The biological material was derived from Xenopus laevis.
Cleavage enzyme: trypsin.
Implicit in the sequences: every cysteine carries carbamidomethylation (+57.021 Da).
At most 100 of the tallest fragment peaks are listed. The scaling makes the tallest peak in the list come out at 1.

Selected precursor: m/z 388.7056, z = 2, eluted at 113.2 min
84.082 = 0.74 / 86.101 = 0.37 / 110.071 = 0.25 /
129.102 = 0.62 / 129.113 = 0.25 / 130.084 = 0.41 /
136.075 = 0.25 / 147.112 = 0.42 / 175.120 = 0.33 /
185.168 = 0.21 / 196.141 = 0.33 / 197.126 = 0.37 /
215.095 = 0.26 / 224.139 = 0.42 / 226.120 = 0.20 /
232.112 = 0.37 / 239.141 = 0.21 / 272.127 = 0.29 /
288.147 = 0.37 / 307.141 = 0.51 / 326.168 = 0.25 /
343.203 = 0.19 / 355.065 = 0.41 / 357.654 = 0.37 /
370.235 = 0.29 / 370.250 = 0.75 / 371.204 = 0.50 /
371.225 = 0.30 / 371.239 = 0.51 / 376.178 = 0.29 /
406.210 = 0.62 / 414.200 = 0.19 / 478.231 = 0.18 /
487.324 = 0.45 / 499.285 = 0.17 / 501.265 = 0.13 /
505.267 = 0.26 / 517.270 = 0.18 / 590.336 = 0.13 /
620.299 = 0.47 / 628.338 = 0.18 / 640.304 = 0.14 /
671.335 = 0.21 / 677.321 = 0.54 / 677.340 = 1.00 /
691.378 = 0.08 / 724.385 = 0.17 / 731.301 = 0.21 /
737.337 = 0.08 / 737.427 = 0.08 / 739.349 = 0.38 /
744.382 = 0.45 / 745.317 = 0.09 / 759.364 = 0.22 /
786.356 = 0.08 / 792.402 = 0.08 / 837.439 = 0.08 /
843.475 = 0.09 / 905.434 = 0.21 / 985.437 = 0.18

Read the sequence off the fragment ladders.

Precursor m/z 388.7056, charge 2+, neutral mass 775.397 Da.

In the y series, reading runs from the C-terminus and begins at water plus a proton (19.018):
y1 147.112: +128.094 = K
y2 307.141: +160.029 = C(+57.02)
y3 406.210: +99.069 = V
y4 505.267: +99.057 = V
y5 620.299: +115.032 = D
y6 677.321: +57.022 = G
Spacing between the final y ion and MH+: 99.08 = V

b ions, from the N-terminus, starting at a proton (1.007):
b? 272.127: +271.120 = perhaps D + R (order unknown)
b? 371.204: +99.077 = V
What is left from the last b ion to MH+ less water: 387.19 = residues left unassigned

Matched peptide: VGDVVCK. Calculated mass: 775.390 Da.

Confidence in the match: confident, 99%
Fragment assignments:
* 84.082 = K-NH3 immonium
* 129.102 = a2+
* 406.210 = y3+
* 677.321 = y6+
* 307.141 = y2+
* 371.204 = b4+
* 620.299 = y5+
* 147.112 = y1+
* 130.084 = y1-NH3+
* 272.127 = b3+
* 505.267 = y4+